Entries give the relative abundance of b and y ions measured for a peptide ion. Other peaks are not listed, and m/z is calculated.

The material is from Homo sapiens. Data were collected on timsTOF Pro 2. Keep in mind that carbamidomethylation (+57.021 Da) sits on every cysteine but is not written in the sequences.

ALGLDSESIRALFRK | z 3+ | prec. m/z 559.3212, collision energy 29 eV
<pre>
  242.150(16) b3
  355.234(6) b4
  495.814(1) y8++
  560.335(11) y9++
  563.366(6) y4
  603.851(15) y10++
  661.365(37) y11++
  717.907(16) y12++
  746.418(100) y13++
  802.960(17) y14++
</pre>

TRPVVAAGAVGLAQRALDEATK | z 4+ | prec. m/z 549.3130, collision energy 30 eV
<pre>
  319.198(29) y3
  348.214(26) b7++
  376.724(49) b8++
  412.243(11) b9++
  448.240(30) y4
  454.277(44) b4
  490.288(16) b11++
  516.278(22) y9++
  551.796(31) y10++
  553.346(65) b5
  563.267(12) y5
  608.338(36) y11++
  624.383(31) b6
  636.849(100) y12++
  676.351(22) y6
  686.383(28) y13++
  695.420(23) b7
  721.902(40) y14++
  747.388(20) y7
  750.412(56) y15++
  752.441(46) b8
  759.947(23) b16++
  785.931(42) y16++
  821.450(3) y17++
  823.478(17) b9
  903.489(9) y8
  938.524(22) b19++
  979.568(13) b11
  1031.548(18) y9
  1102.585(16) y10
</pre>

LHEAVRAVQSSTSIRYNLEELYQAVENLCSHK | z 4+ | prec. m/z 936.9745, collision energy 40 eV
<pre>
  389.222(29) b7++
  531.234(71) y4
  644.318(66) y5
  758.361(48) y6
  818.450(98) b15++
  887.404(55) y7
  986.472(53) y8
  1057.510(34) y9
  1142.588(61) b20++
  1178.628(37) b11
  1185.568(32) y10
  1199.130(100) b21++
  1280.661(61) b22++
</pre>

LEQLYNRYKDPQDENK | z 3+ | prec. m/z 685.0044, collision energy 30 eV
<pre>
  243.134(18) b2
  365.672(6) y6++
  371.193(39) b3
  390.198(33) y3
  459.246(41) b7++
  484.277(36) b4
  604.825(34) b9++
  633.284(28) y5
  646.815(11) y10++
  647.340(36) b5
  662.338(100) b10++
  703.837(30) y11++
  730.337(30) y6
  761.383(24) b6
  785.368(36) y12++
  832.407(22) b13++
  841.910(74) y13++
  845.364(42) y7
  896.929(19) b14++
  905.940(43) y14++
  970.461(25) y15++
  1080.547(40) b8
</pre>

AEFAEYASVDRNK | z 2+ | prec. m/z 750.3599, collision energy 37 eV
<pre>
  348.155(60) b3
  419.193(100) b4
  532.284(89) y4
  548.235(48) b5
  631.352(80) y5
  711.298(71) b6
  718.384(58) y6
  952.485(81) y8
  1081.527(67) y9
  1152.564(43) y10
  1299.633(58) y11
</pre>